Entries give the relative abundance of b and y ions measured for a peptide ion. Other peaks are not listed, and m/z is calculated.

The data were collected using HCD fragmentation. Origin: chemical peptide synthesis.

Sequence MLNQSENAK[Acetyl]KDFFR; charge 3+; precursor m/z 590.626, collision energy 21
245.13	13	b2
359.17	3	b3
469.26	2	y3
487.23	2	b4
534.29	2	y8^2
584.28	3	y4
598.81	4	y9^2
642.32	18	y10^2
706.35	14	y11^2
763.37	100	y12^2
819.92	24	y13^2

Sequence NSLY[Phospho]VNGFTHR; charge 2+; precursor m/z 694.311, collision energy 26
175.12	46	y1
202.08	36	b2
312.18	16	y2
315.17	39	b3
413.23	34	y3
537.23	24	y8^2
558.20	60	b4
560.29	15	y4
593.77	82	y9^2
617.32	46	y5
637.29	58	y10^2
657.26	8	b5
731.36	88	y6
830.43	81	y7
1073.46	100	y8
1186.54	27	y9

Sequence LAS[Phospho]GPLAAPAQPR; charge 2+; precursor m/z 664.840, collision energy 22
185.13	2	b2
272.17	22	y2
352.13	9	b3
400.23	3	y3
409.15	2	b4
460.77	5	y9^2
471.27	3	y4
489.28	2	y10^2
506.20	3	b5
568.32	100	y5
572.78	4	y11^2
608.30	3	y12^2
619.29	5	b6
639.36	85	y6
690.32	10	b7
710.39	33	y7
761.36	11	b8
823.48	5	y8
920.53	18	y9
929.45	2	b10
977.55	10	y10
1057.51	9	b11
1144.55	2	y11

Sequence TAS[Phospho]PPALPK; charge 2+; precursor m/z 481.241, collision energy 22
147.11	15	y1
173.09	74	b2
244.17	44	y2
311.70	5	y6^2
340.09	33	b3
357.25	5	y3
395.20	4	y7^2
428.29	4	y4
430.72	8	y8^2
525.34	23	y5
622.39	100	y6
789.39	87	y7
860.43	5	y8

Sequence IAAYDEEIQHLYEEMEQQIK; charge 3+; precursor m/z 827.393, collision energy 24
147.11	5	y1
185.13	58	b2
256.17	27	b3
260.20	2	y2
388.26	1	y3
419.23	3	b4
516.31	3	y4
534.26	2	b5
585.77	3	b10^2
642.32	3	b11^2
645.36	6	y5
724.35	6	y11^2
776.40	5	y6
788.37	7	b13^2
792.34	2	b7
844.92	7	y13^2
852.89	2	b14^2
905.44	6	y7
909.44	7	y14^2
973.96	15	y15^2
1031.48	43	y16^2
1034.48	10	y8
1110.99	1	b18^2
1113.01	47	y17^2
1148.53	100	y18^2
1184.04	42	y19^2
1197.55	9	y9
1310.63	2	y10
1447.69	2	y11
1575.73	1	b13

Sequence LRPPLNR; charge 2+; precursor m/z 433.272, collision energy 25
175.12	12	y1
270.19	38	b2
298.68	22	y5^2
376.73	3	y6^2
499.30	3	y4
577.38	4	b5
596.35	100	y5
691.42	13	b6

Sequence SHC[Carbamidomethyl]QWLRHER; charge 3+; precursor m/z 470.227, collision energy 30
175.12	11	y1
225.10	29	b2
385.13	2	b3
441.22	47	y3
448.75	3	y6^2
512.78	12	y7^2
592.79	100	y8^2
661.32	3	y9^2

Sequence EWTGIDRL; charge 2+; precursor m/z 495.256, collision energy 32
132.10	3	y1
258.66	1	y4^2
288.20	17	y2
316.13	5	b2
337.70	4	y6^2
403.23	36	y3
516.31	20	y4
573.34	86	y5
674.38	100	y6
860.46	2	y7

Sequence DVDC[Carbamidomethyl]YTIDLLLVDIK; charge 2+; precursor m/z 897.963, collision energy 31
147.11	41	y1
215.10	88	b2
260.20	72	y2
330.13	49	b3
375.22	84	y3
474.29	52	y4
490.16	21	b4
587.38	66	y5
653.22	10	b5
700.46	38	y6
754.27	11	b6
813.54	30	y7
928.57	88	y8
982.38	4	b8
1041.66	55	y9
1095.47	6	b9
1142.70	100	y10
1305.77	39	y11
1465.80	9	y12
1580.82	10	y13